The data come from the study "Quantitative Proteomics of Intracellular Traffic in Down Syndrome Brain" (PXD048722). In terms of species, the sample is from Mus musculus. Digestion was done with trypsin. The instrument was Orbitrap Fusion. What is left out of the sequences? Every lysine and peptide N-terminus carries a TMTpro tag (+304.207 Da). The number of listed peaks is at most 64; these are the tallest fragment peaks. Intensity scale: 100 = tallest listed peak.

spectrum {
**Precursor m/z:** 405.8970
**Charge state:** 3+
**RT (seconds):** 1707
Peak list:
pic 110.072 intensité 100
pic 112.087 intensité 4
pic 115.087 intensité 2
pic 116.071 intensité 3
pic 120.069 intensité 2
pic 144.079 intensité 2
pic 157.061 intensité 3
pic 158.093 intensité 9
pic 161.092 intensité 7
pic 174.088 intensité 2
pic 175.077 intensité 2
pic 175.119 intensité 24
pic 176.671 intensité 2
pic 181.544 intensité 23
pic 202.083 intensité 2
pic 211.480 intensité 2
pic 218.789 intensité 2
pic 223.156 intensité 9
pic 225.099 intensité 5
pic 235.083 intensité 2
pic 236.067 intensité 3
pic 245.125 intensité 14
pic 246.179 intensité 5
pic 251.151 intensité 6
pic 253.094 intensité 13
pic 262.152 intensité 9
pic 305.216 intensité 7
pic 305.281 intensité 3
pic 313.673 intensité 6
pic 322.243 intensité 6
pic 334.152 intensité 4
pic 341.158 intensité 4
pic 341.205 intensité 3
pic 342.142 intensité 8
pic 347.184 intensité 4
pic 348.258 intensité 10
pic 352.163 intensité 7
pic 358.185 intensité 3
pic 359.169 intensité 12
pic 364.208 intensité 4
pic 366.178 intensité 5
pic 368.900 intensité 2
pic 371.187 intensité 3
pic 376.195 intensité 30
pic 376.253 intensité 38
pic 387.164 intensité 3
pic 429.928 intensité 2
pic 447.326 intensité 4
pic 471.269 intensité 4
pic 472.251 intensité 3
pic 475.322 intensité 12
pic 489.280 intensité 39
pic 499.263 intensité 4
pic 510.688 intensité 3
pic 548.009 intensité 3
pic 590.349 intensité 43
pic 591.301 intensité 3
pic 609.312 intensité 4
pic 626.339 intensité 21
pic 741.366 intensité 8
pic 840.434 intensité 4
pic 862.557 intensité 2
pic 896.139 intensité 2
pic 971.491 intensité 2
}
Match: AVDHINSR - 99%
PTMs: only the fixed ones
Precursor error: -0.0 ppm
Explained intensity: 80%
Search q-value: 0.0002
Fragment annotation: {"imm H": 110.072, "imm R-NH3": 112.087, "y1-NH3": 158.093, "int(NS-CO)": 174.088, "y1": 175.119, "int(NS)": 202.083, "int(HI-CO)": 223.156, "int(DH-CO)": 225.099, "y2-NH3": 245.125, "int(HI)": 251.151, "int(DH)": 253.094, "y2": 262.152, "tag ion": 305.216, "y5^2": 313.673, "a1": 348.258, "int(VDH)": 352.163, "y3-H2O": 358.185, "y3-NH3": 359.169, "b4^2": 364.208, "int(DHI)": 366.178, "y6^2": 371.187, "y3": 376.195, "b1": 376.253, "a2": 447.326, "y4-H2O": 471.269, "y4-NH3": 472.251, "b2": 475.322, "y4": 489.280, "b3": 590.349, "y5-NH3": 609.312, "y5": 626.339, "y6": 741.366, "y7": 840.434}